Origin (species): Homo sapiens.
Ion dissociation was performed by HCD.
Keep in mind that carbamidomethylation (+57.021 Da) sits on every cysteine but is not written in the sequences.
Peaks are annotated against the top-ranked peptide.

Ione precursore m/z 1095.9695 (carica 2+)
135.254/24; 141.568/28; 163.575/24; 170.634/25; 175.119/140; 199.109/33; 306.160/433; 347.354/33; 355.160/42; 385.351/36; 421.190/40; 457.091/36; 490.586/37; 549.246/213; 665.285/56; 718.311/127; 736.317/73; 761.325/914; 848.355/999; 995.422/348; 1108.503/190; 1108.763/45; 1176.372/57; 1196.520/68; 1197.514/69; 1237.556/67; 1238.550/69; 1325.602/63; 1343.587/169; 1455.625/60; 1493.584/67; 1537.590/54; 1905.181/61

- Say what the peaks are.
  * 175.119 = y1
* 306.160 = y2
* 421.190 = y3
* 549.246 = y4
* 761.325 = y6
* 848.355 = y7
* 995.422 = y8
* 1108.503 = y9
* 1237.556 = y10
* 1455.625 = y12
* 199.109 = b2
* 665.285 = b6
* 736.317 = b7
* 1196.520 = b11
* 1343.587 = b12
* 355.160 = b4-H2O
* 718.311 = b7-H2O
* 1197.514 = b11 13C
* 1238.550 = y10 13C

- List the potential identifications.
  - TPSSYEAAM[Oxidation]ELFSPDQDMR 99%

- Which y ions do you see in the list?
  y1, y2, y3, y4, y6, y7, y8, y9, y10 and y12.

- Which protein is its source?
  Uteroglobin (SCGB1A1, P11684), residues 38 to 56.

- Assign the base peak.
  The ion y7 accounts for m/z 848.355: the last 7 residues (SPDQDMR), charge 1+.

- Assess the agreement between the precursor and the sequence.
  Calculated m/z: 1095.9695; error: 0.0 ppm.